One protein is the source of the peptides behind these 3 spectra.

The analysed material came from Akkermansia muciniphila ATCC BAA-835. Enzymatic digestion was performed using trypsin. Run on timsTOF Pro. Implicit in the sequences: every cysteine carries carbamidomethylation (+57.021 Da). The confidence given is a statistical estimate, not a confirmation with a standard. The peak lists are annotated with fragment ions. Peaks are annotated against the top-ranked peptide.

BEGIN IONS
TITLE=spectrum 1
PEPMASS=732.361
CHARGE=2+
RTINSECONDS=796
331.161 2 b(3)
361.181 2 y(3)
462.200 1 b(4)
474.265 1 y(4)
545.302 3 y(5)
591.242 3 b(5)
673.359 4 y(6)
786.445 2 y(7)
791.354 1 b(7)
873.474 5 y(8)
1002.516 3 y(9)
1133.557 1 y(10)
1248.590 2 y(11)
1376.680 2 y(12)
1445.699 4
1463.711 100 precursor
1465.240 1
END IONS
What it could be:
1) SKDMESIQAIADR (99%)

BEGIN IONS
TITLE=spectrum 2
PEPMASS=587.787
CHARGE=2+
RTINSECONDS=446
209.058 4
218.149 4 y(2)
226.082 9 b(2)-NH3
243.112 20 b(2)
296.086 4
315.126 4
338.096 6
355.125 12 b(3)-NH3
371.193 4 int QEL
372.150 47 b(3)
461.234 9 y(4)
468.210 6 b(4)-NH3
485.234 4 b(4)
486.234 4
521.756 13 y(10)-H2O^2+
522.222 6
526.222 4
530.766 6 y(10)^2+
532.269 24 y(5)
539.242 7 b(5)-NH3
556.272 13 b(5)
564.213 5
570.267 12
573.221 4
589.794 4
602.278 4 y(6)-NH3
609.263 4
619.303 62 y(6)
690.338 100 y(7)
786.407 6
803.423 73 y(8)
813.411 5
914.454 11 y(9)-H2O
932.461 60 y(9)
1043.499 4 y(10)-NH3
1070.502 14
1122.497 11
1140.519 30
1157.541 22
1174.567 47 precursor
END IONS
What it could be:
1) NQELASANEAK (99%)

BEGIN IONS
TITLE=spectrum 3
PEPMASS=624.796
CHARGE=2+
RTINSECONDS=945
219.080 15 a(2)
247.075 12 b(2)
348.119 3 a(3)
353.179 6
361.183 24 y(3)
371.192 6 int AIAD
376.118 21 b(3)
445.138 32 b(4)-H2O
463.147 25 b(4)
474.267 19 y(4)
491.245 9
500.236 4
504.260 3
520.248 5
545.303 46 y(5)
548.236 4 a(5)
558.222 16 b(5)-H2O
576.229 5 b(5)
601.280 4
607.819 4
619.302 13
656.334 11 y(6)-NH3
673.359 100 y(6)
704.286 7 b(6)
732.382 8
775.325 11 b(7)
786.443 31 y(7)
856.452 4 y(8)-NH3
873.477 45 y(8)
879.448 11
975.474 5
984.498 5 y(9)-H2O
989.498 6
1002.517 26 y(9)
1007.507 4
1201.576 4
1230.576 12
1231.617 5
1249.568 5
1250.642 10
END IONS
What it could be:
1) DMESIQAIADR (99%)

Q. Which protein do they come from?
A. Uncharacterized protein (Amuc_1229, B2URG9).

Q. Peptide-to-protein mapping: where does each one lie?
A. NQELASANEAK (84-94), SKDMESIQAIADR (112-124), DMESIQAIADR (114-124).

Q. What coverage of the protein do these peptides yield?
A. 24/258 residues (9%).